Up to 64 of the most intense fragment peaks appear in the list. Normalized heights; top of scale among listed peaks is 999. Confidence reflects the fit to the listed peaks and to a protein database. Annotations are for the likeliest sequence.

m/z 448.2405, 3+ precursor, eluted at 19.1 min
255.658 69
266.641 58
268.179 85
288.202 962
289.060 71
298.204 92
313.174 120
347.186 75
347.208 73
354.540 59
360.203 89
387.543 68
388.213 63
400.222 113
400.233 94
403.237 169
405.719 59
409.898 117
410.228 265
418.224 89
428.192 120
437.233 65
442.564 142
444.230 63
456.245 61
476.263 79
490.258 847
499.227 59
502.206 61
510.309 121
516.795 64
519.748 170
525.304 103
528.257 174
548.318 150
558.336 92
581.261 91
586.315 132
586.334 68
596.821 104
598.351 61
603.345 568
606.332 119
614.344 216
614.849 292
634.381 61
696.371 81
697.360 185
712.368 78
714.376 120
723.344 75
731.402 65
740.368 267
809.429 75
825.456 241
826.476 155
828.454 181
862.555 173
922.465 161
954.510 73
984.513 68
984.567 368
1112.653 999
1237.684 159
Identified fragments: y2 (288.202), y4 (490.258), y5 (603.345), y6 (731.402), y7 (828.454), y8 (984.567), y9 (1112.653), y10^2 (614.344), y10^3 (409.898), b6 (740.368), b9^2 (528.257), y5-17 (586.315), y6-17 (714.376), y9-17^2 (548.318), b6-17 (723.344), b7-18^2 (418.224), b8-18 (922.465), b9-17^2 (519.748), a6 (712.368), prec-17^3 (442.564), int. DKR (400.233), y10^2 iso1 (614.849)
Sequence: DDKRPQLSDLR [high]
Molecular formula: C55H95N19O20; Calculated mass: 1341.7001 Da; Precursor mass error: -0.3 ppm; Source protein: Replicative DNA helicase (CCNA_01737, A0A0H3C7A8); Protein positions: 404-414; Measured neutral mass: 1341.700 Da; Residues the ladder does not order: S8-D9, L10-R11

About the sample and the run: Species: Caulobacter vibrioides NA1000. Conditions of this sample: strain: NA1000; medium: PYE. Proteins were cut into peptides with trypsin. Instrument: timsTOF Pro.